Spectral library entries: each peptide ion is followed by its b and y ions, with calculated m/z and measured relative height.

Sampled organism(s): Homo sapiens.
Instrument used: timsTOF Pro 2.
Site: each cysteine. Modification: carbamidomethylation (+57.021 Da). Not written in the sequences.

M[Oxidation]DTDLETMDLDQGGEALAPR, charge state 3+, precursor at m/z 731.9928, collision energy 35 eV
479.144 38 b4
656.373 23 y6
713.394 100 y7
721.271 47 b6
770.416 28 y8
898.474 40 y9
1013.501 27 y10
1068.386 32 b9
1181.470 43 b10

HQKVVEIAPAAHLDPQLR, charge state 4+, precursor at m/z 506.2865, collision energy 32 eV
266.125 2 b2
288.203 11 y2
394.220 19 b3
439.746 12 y7++
453.264 17 b8++
475.264 11 y8++
493.288 6 b4
510.783 14 y9++
513.314 100 y4
537.309 19 b10++
559.309 15 y10++
572.827 15 b11++
592.357 10 b5
594.828 12 y11++
628.341 7 y5
721.399 8 b6
741.425 25 y6
834.483 13 b7
878.484 8 y7
905.520 7 b8
949.521 9 y8
1073.610 8 b10
1117.611 2 y10

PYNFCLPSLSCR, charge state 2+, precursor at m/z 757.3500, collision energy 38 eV
261.123 29 b2
375.166 50 b3
422.182 60 y3
622.298 41 y5
682.265 73 b5
719.350 100 y6
795.349 27 b6
832.435 31 y7
892.402 24 b7
992.465 46 y8
1139.534 12 y9
1253.577 28 y10
1416.640 17 y11

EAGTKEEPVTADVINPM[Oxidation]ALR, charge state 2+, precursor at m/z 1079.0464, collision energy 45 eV
745.336 100 b7
830.455 43 y7
929.524 43 y8
941.457 48 b9
1042.505 27 b10
1228.569 37 b12
1412.757 38 y13

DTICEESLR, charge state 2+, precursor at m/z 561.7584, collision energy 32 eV
330.166 25 b3
504.278 28 y4
619.239 4 b5
633.320 81 y5
793.351 100 y6
835.314 24 b7
906.435 17 y7
1007.483 13 y8

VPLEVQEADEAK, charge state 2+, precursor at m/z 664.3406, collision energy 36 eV
310.213 59 b3
439.255 88 b4
462.219 58 y4
533.257 44 y5
538.324 4 b5
662.299 44 y6
666.382 39 b6
790.358 100 y7
795.425 14 b7
889.426 33 y8
981.489 18 b9
1018.469 41 y9
1110.531 48 b10
1131.553 41 y10
1228.606 9 y11

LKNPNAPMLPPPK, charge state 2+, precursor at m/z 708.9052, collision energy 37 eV
242.186 84 b2
341.218 48 y3
356.229 56 b3
438.271 92 y4
638.362 54 b6
779.448 100 y7
850.486 37 y8
964.528 34 y9
979.539 25 b9
1061.581 80 y10
1076.592 30 b10
1175.624 40 y11

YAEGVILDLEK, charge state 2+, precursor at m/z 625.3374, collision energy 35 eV
235.108 78 b2
633.324 100 b6
746.408 18 b7
829.503 70 y7
861.435 67 b8
886.524 75 y8
974.519 54 b9

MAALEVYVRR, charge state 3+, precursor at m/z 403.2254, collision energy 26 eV
297.180 54 y4++
331.220 31 y2
346.714 71 y5++
411.235 84 y6++
467.777 66 y7++
503.296 92 y8++
538.814 100 y9++
593.352 69 y4
692.420 42 y5
821.463 41 y6
934.547 48 y7

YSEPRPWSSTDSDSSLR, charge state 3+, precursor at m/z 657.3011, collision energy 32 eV
251.103 59 b2
375.235 47 y3
380.145 40 b3
440.704 52 y8++
458.719 60 b7++
462.267 35 y4
477.198 37 b4
484.220 43 y9++
527.736 60 y10++
545.751 44 b9++
577.294 86 y5
633.299 34 b5
653.789 31 b11++
664.326 56 y6
697.305 62 b12++
779.353 100 y7
795.879 81 y14++
798.334 42 b14++
860.400 98 y15++
880.401 33 y8
903.916 58 y16++
916.431 52 b7
967.433 28 y9
1003.463 37 b8
1090.495 60 b9
1337.597 33 y12

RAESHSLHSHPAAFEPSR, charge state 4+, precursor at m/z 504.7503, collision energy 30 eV
359.204 49 y3
437.725 100 y8++
444.220 92 b4
459.731 19 b8++
488.246 44 y4
571.776 73 b10++
635.315 41 y5
668.311 41 b6
691.340 26 b13++
706.352 45 y6
777.389 18 y7
781.395 29 b7
829.395 63 b15++
874.442 81 y8

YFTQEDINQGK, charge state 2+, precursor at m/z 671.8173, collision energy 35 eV
311.139 49 b2
332.193 73 y3
412.187 21 b3
446.236 44 y4
540.245 67 b4
559.320 34 y5
669.288 41 b5
674.347 100 y6
784.315 42 b6
803.389 45 y7
931.448 52 y8
1032.496 27 y9
1139.500 40 b9